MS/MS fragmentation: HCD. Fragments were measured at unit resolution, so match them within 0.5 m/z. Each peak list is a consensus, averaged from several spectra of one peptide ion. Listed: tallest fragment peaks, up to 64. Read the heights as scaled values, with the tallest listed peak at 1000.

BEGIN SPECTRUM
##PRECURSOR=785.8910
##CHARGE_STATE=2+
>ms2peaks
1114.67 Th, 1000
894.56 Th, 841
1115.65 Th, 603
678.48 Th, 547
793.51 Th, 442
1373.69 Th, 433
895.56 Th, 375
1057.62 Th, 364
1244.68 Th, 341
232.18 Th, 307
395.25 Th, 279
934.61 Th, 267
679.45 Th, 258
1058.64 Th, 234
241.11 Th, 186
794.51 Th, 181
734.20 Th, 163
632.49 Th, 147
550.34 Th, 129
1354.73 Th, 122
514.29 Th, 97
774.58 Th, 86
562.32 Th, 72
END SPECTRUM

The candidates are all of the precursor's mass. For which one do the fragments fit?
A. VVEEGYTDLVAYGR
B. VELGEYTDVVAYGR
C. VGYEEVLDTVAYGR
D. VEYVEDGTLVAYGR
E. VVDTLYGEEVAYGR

A = VVEEGYTDLVAYGR. b and y ions matched to peaks: 8 for A, 2 for B, 3 for C, 3 for D and 2 for E.

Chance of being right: 99%
Peak annotations: y2 at 232.18 | y3 at 395.25 | y6 at 678.48 | y7 at 793.51 | y8 at 894.56 | y9 at 1057.62 | y10 at 1114.67 | b5 at 514.29 | y12-H2O at 1354.73 | y6 M+1 at 679.45 | y7 M+1 at 794.51 | y8 M+1 at 895.56 | y9 M+1 at 1058.64 | y10 M+1 at 1115.65